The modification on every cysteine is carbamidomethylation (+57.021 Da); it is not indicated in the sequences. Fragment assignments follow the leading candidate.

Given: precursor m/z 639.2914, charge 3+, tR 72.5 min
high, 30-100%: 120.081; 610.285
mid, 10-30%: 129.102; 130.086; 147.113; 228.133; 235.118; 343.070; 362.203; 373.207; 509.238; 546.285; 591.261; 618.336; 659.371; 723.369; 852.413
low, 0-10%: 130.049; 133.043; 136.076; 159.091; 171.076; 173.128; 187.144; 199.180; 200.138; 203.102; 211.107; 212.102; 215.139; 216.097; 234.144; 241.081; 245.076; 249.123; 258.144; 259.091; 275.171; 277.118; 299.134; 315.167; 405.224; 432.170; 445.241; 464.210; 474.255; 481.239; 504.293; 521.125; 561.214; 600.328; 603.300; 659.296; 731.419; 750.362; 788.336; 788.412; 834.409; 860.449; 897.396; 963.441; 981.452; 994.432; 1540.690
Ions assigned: 147.113 is y1, 275.171 is y2, 362.203 is y3, 509.238 is y4, 610.285 is y5, 723.369 is y6, 852.413 is y7, 981.452 is y8, 228.133 is b2, 315.167 is b3, 659.296 is b6, 788.336 is b7, 129.102 is y1-H2O, 130.086 is y1-NH3, 258.144 is y2-NH3, 445.241 is y4-CH4SO, 546.285 is y5-CH4SO, 659.371 is y6-CH4SO, 788.412 is y7-CH4SO, 834.409 is y7-H2O, 963.441 is y8-H2O, 211.107 is b2-NH3, 200.138 is a2, 187.144 is int LT-CO, 215.139 is int LT, 216.097 is int QS, 241.081 is int EE-H2O, 245.076 is int DE, 249.123 is int EF-CO, 259.091 is int EE, 277.118 is int EF, 432.170 is int STQD, 120.081 is imm. F
Candidate: VQSTQDEFEELTM[Oxidation]SQK
Est. probability: 0.99
PTMs: oxidation on M13; Elemental formula: C79H126N20O33S; Bonds covered: 12 of 15; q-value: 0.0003; Protein: Deoxycytidine kinase (DCK, P27707); Position in protein: 61-76; Neutral mass: 1914.852 Da

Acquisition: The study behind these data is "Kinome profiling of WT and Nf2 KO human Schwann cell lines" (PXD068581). Sampled organism(s): Homo sapiens. Kinome profiling of an immortalized human Schwann cell line (02.3 2lambda) comparing a control line with three NF2 knockout clones generated by CRISPR-Cas9, to find kinases altered by NF2 loss in schwannoma models. Kinases were enriched by multiplexed inhibitor beads and measured by LC-MS/MS. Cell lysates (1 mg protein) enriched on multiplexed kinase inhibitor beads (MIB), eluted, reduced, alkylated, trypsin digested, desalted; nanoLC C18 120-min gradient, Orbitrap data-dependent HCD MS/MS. Recorded for this sample: strain: hTERT ipn02.3 2lambda Schwann cell line; material: cultured Schwann cells; genotype: NF2 knockout; clone: NF2 knockout clone 3; medium: DMEM with 10% fetal bovine serum; extract: multiplexed kinase inhibitor bead (MIB) enrichment. Peptides were generated by digestion with trypsin. Fragmentation by HCD; spectra measured on Q Exactive HF.